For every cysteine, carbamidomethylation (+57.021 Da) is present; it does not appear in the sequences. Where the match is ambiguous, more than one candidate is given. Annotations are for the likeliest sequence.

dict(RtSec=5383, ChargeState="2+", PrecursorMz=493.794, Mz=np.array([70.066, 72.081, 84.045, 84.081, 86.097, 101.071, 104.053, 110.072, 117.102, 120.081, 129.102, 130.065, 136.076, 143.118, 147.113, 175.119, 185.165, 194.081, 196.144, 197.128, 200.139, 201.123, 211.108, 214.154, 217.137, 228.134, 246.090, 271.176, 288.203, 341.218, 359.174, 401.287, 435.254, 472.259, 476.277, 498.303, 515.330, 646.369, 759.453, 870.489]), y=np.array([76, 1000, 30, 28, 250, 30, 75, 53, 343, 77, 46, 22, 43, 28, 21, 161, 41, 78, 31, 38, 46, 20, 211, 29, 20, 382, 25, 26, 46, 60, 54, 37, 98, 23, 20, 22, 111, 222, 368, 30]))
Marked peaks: y1 +R = 175.119, y2 +I = 288.203, y3 +L = 401.287, y4 +N = 515.330, y5 +M = 646.369, y6 +L = 759.453, b2 +VQ = 228.134, b3 +L = 341.218, b4 +M = 472.259, y2-NH3 = 271.176, y4-NH3 = 498.303, y7-NH3 = 870.489, b2-NH3 = 211.108, a2 = 200.139, int MN = 246.090, int LMN = 359.174, Imm-V = 72.081, Imm-Q-NH3 = 84.045, Imm-L/I = 86.097, Imm-Q = 101.071, Imm-M = 104.053
Best match: VQLMNLIR [firm, 99%]
Mods: none | Chemical formula: C43H79N13O11S | Explained intensity: 74% | Cleavages seen: 6 of 7 | Taxon: Dicentrarchus labrax | Precursor neutral mass: 985.573 Da | Order taken from the database: V1-Q2

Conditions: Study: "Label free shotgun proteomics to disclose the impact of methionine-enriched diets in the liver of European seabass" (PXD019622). Material from Dicentrarchus labrax was analysed. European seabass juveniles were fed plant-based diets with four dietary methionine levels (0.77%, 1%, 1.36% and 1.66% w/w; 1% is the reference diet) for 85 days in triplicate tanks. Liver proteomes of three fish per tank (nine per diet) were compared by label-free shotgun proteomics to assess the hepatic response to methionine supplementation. Sample conditions: material: liver; time: 85 days of feeding. Proteolytic enzyme: trypsin. The instrument was Q Exactive.